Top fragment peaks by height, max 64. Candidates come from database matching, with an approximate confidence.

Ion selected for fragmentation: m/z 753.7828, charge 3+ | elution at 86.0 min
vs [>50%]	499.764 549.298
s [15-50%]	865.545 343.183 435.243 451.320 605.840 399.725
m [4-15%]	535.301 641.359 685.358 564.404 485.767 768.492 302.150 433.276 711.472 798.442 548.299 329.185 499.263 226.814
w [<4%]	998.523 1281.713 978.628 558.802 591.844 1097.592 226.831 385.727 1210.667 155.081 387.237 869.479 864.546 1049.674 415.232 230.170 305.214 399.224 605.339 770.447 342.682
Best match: [TMTpro]-NEHIAEVLALPGFIK[TMTpro] (confidence 0.99)
Elemental formula: C93[13C]14H173N21[15N]4O27
Precursor error: -0.8 ppm
Backbone bonds with an ion: 13 of 14
From protein: DUF4286 domain-containing protein (Bd0698, Q6MPZ0)
Observed mass: 2258.327 Da
Residues whose order the peaks leave open: N1-E2
Peaks accounted for: 155.081 is PG internal, 302.150 is PGF internal, 305.214 is intact tag, 343.183 is b3^2+, 399.725 is b4^2+, 415.232 is LPGF internal, 433.276 is y5^2+, 435.243 is b5^2+, 451.320 is y1, 499.764 is b6^2+, 548.299 is b2, 549.298 is b7^2+, 564.404 is y2, 605.840 is b8^2+, 641.359 is b9^2+, 685.358 is b3, 711.472 is y3, 768.492 is y4, 770.447 is a4, 798.442 is b4, 865.545 is y5, 869.479 is b5, 978.628 is y6, 998.523 is b6, 1049.674 is y7, 1097.592 is b7, 1210.667 is b8, 1281.713 is b9

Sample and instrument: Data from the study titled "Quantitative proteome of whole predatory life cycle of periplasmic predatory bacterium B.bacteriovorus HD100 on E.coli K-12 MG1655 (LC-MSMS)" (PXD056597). In terms of species, the sample is from Bdellovibrio bacteriovorus HD100. Sample details: strain: HD100 and K-12 MG1655; material: cell pellet; genotype: wild type; medium: Ca/HEPES buffer. The protein sample was treated with trypsin for digestion. These spectra were measured on Orbitrap Fusion Lumos.